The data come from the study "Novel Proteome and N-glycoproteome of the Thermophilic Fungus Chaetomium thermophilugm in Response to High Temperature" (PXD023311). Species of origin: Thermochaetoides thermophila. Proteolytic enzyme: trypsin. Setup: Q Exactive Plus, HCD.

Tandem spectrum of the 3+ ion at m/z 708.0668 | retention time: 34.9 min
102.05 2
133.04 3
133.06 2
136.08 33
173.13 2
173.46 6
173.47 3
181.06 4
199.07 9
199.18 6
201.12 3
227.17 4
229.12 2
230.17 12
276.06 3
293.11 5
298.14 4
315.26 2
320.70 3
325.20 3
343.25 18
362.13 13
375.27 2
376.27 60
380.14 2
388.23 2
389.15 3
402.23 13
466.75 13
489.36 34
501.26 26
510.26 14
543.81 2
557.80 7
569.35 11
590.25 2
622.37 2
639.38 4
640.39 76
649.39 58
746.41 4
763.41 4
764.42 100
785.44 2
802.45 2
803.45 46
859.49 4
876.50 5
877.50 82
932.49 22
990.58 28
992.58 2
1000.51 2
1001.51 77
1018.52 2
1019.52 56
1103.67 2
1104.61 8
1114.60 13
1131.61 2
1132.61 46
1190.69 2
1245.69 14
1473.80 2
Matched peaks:
| m/z | ion |
|---|---|
| 376.27 | y1 |
| 489.36 | y2 |
| 649.39 | y3 |
| 325.20 | y3++ |
| 764.42 | y4 |
| 877.50 | y5 |
| 990.58 | y6 |
| 1103.67 | y7 |
| 1190.69 | y8 |
| 343.25 | b1 |
| 569.35 | b3 |
| 640.39 | b4 |
| 803.45 | b5 |
| 932.49 | b6 |
| 1019.52 | b7 |
| 1132.61 | b8 |
| 1245.69 | b9 |
| 1473.80 | b11 |
| 746.41 | y4-H2O |
| 859.49 | y5-H2O |
| 622.37 | b4-H2O |
| 785.44 | b5-H2O |
| 1001.51 | b7-H2O |
| 1114.60 | b8-H2O |
| 315.26 | a1 |
| 1104.61 | a8 |
| 173.13 | internal SL-CO |
| 199.18 | internal LI-CO |
| 201.12 | internal SL |
| 227.17 | internal LI |
| 229.12 | internal LD |
| 276.06 | internal DC(+57.02) |
| 293.11 | internal YE |
| 298.14 | internal PEA |
| 362.13 | internal YES-H2O |
| 380.14 | internal YES |
| 389.15 | internal LDC(+57.02) |
| 590.25 | internal PEAYE |
| 102.05 | imm. E |
| 133.04 | imm. C(cam) |
| 136.08 | imm. Y |
| 230.17 | intact tag |
Call: (+229.16)-IPEAYESLILDC(+57.02)LK(+229.16) 99%
Modified residues: a TMT 6/10/11-plex tag on the N-terminus, carbamidomethylation on C12 and a TMT 6/10/11-plex tag on K14 | Share of listed intensity explained: 87% | Bond coverage: 12 of 13 | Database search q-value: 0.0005 | Protein match: Glucose-6-phosphate 1-dehydrogenase (CTHT_0057650, G0SCL4) | Position in protein: 416-429 | Protein's organism: Chaetomium thermophilum | Residues whose order the peaks leave open: P2-E3